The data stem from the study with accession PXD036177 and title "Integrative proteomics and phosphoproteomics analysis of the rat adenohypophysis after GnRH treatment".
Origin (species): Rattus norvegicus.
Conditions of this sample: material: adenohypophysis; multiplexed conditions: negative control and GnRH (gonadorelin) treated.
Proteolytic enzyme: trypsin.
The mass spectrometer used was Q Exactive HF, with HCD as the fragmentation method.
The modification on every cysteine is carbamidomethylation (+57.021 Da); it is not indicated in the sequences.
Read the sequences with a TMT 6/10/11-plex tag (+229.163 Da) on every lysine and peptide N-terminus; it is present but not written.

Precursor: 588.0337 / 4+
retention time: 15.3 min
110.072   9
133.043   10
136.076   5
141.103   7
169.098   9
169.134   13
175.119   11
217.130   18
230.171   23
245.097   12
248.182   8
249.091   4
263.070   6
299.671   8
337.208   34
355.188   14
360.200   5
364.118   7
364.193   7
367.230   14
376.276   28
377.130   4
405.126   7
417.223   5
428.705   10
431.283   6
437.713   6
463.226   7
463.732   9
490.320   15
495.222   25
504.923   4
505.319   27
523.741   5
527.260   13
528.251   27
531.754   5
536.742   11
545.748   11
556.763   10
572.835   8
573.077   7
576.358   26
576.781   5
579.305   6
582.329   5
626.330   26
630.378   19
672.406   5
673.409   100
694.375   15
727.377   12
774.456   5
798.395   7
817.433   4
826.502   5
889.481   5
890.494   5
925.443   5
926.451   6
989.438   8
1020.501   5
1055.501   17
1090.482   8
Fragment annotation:
376.276 → y1 +K
490.320 → y2 +N
694.375 → y4 +GM[Oxidation]
890.494 → y6 +PV
367.230 → b1 +H
582.329 → b3 +SQ
798.395 → b5 +TD
926.451 → b6 +Q
463.732 → b6++
1055.501 → b7 +E
528.251 → b7++
576.781 → b8++ +P
630.378 → y4-CH4SO
826.502 → y6-CH4SO
405.126 → int PM[Oxidation]C
110.072 → immonium H
133.043 → immonium C(cam)
230.171 → whole tag
Top hit: HSQTDQEPM[Oxidation]CPVGM[Oxidation]NK
Confidence: 99%
Other possibilities: none found
Modified residues: oxidation on M9 and oxidation on M14 | Calculated mass: 2348.0965 Da | Mass error: +3.9 ppm | Explained intensity: 29% | Bonds covered: 10 of 15 | Organism: Rattus norvegicus | Order taken from the database: S2-Q3, T4-D5, M9-C10, P11-V12, G13-M14